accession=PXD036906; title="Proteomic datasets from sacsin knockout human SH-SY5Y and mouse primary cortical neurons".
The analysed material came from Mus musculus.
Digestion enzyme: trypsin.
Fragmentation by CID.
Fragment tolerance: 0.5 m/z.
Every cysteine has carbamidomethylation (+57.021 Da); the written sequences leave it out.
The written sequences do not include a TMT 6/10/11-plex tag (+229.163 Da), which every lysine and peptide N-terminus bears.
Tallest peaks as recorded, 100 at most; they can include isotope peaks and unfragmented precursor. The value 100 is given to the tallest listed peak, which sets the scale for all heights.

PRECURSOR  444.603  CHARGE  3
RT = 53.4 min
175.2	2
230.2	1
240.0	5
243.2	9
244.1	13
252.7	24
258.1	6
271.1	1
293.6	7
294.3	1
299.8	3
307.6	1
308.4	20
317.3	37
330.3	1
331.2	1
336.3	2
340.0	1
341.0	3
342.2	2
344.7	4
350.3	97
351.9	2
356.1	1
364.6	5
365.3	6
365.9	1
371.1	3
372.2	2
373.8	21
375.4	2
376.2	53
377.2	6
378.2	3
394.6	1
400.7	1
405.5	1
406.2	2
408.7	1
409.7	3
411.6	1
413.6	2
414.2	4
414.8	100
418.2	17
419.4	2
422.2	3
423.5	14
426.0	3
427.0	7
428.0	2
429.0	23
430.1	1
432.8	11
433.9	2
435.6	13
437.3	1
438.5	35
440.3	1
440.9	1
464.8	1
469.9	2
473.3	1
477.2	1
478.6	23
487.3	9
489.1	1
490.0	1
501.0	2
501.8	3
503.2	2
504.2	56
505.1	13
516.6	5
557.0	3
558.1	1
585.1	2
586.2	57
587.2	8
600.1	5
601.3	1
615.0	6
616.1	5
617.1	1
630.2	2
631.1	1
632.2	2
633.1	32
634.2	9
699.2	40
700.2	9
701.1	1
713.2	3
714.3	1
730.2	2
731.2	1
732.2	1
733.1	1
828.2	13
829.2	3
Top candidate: EQVLEQK (prob. 0.99)
Modifications: only the fixed ones; Monoisotopic mass: 1330.7862 Da; Intensity explained: 67%; Bonds covered: 5 of 6; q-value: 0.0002; From protein: Microtubule-associated protein 1A (Map1a, Q9QYR6); Protein positions: 1520-1526
Fragment annotation: 252.7 is y(2)^2+ | 317.3 is y(3)^2+ | 350.3 is b(4)^2+ | 373.8 is y(4)^2+ | 376.2 is y(1) | 377.2 is y(1) iso1 | 414.8 is b(5)^2+ | 423.5 is y(5)^2+ | 438.5 is precursor-18^3+ | 504.2 is y(2) | 505.1 is y(2) iso1 | 586.2 is b(3) | 587.2 is b(3) iso1 | 633.1 is y(3) | 634.2 is y(3) iso1 | 699.2 is b(4) | 700.2 is b(4) iso1 | 828.2 is b(5) | 829.2 is b(5) iso1